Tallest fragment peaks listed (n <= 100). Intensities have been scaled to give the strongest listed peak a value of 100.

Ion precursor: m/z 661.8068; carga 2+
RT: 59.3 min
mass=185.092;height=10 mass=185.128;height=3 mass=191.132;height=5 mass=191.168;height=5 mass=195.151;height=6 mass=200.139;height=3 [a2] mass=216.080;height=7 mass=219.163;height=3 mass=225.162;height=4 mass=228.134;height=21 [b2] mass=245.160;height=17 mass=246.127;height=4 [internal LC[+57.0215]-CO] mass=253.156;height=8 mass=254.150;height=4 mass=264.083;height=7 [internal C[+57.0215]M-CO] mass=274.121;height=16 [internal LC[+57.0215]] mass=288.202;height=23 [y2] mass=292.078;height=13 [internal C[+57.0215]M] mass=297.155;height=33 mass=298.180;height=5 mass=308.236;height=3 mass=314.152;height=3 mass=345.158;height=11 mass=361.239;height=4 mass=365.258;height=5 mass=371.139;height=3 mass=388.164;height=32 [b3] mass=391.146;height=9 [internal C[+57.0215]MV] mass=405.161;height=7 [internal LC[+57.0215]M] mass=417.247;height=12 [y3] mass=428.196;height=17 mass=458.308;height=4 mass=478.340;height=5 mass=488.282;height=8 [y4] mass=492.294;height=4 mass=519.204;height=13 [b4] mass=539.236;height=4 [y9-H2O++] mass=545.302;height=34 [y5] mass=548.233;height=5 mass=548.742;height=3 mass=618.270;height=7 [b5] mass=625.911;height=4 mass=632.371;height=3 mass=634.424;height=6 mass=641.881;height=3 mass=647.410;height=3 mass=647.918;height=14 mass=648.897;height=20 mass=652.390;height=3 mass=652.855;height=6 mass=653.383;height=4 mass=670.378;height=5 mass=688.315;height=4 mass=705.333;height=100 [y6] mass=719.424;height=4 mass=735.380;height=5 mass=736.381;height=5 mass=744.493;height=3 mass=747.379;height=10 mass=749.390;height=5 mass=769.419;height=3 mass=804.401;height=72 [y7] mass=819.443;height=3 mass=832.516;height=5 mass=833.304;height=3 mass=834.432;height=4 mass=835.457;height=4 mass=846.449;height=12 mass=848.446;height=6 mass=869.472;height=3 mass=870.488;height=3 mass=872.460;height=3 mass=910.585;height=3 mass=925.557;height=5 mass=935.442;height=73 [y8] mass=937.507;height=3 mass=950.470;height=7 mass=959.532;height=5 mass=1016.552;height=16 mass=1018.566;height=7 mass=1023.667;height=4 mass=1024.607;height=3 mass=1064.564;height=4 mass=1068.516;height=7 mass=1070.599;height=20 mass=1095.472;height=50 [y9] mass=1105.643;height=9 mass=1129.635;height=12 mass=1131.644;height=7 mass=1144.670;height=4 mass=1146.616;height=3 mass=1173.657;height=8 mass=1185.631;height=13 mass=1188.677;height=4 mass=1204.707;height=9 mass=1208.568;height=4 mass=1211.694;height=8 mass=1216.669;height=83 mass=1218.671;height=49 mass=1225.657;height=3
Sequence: [+43.0058]-ALC[+57.0215]MVC[+57.0215]GAEIR (high, 99%)
Modified residues: carbamylation on the N-terminus, carbamidomethylation on C3 and carbamidomethylation on C6
Chemical formula: C52H91N17O17S3
Monoisotopic mass: 1321.5941 Da
Intensity explained: 44%
Bond coverage: 8 of 10
Protein: Spindlin interactor and repressor of chromatin-binding protein (SPINDOC, Q9BUA3)
Location: 89-99
Taxon: Homo sapiens

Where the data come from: This one is from Homo sapiens. Conditions of this sample: strain: BT-474; material: cultured breast cancer cells; extract: full proteome, hydrophilic strong anion exchange fractionation; fraction: 5. Enzyme: trypsin. Fragmentation by HCD.